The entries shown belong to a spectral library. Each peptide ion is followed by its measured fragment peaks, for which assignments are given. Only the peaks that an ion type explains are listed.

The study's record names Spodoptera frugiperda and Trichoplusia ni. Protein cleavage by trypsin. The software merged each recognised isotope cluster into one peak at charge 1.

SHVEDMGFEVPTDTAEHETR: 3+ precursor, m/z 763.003
* 120.081 5 (Imm-F)
* 225.098 10 (b2)
* 237.134 2 (int(HV))
* 324.165 4 (b3)
* 453.210 3 (b4)
* 530.246 4 (y9++)
* 542.271 5 (y4)
* 568.236 4 (b5)
* 699.278 3 (b6)
* 756.300 19 (b7)
* 843.391 4 (y7)
* 903.363 10 (b8)
* 958.420 4 (y8)
* 1032.412 33 (b9)
* 1059.470 11 (y9)
* 1156.525 100 (y10)
Confidence: 99%